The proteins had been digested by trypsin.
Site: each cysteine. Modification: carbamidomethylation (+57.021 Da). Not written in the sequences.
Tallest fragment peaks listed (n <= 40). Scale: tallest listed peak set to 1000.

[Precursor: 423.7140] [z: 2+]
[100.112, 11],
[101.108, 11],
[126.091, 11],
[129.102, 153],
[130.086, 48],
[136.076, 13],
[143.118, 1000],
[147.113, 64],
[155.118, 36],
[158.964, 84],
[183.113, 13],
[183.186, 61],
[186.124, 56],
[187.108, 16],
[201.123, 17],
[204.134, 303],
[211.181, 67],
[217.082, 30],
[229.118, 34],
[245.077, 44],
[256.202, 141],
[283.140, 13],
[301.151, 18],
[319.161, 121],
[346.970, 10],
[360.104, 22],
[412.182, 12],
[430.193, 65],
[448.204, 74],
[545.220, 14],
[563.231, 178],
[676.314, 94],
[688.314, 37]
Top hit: IGIEDDGK 50%; alternatively LGIEDDGK 50%
The I/L forms fit the peaks equally well.
Identified fragments under the best match:
m/z 101.108: K immonium
m/z 129.102: y1-18
m/z 130.086: y1-17
m/z 143.118: a2
m/z 147.113: y1
m/z 186.124: y2-18
m/z 187.108: y2-17
m/z 204.134: y2
m/z 217.082: ED-28 internal
m/z 245.077: ED internal
m/z 256.202: a3
m/z 301.151: y3-18
m/z 319.161: y3
m/z 360.104: EDD internal
m/z 545.220: y5-18
m/z 563.231: y5
m/z 676.314: y6